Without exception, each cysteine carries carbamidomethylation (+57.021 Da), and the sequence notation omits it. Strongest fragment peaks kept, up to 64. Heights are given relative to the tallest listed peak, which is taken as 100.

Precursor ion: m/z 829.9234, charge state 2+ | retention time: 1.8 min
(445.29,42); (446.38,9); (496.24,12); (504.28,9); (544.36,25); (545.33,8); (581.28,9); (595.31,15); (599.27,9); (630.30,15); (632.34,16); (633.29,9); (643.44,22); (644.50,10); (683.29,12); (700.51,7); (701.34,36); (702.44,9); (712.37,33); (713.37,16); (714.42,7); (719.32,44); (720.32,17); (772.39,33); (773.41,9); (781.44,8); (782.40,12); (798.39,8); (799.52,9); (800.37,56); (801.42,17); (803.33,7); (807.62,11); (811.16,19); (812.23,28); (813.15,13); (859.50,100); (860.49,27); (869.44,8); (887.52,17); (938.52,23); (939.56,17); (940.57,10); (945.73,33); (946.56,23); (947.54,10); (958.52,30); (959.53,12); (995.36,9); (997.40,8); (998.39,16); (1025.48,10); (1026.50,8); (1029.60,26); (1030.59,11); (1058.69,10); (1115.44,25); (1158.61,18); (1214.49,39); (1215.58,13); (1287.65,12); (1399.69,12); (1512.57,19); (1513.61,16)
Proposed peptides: {"[Acetyl]-ESIEEAVSEVVNALK": 0.90}
Elemental formula: C71H119N17O28
Theoretical neutral mass: 1657.8410 Da
Bond coverage: 10 of 14
Measured neutral mass: 1657.832 Da
Residues whose order the peaks leave open: E1-I3, N12-A13, L14-K15
Peak identities: y4 = 445.29 | y4 M+1 = 446.38 | y5 = 544.36 | y5 M+1 = 545.33 | b5 = 630.30 | y6 = 643.44 | b6-H2O = 683.29 | b6 = 701.34 | b6 M+1 = 702.44 | y7 = 772.39 | y7 M+1 = 773.41 | b7-H2O = 782.40 | b7 = 800.37 | b7 M+1 = 801.42 | y8 = 859.50 | y8 M+1 = 860.49 | b8-H2O = 869.44 | b8 = 887.52 | y9 = 958.52 | y9 M+1 = 959.53 | b9-H2O = 998.39 | y10 = 1029.60 | y10 M+1 = 1030.59 | b10 = 1115.44 | y11 = 1158.61 | b11 = 1214.49 | b11 M+1 = 1215.58 | y12 = 1287.65 | b13 = 1399.69

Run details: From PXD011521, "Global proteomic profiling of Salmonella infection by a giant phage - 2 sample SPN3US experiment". Digestion of the proteins employed trypsin. Mass spectrometer used: LTQ Orbitrap Velos. The fragment scans are low resolution (about ±0.5 m/z).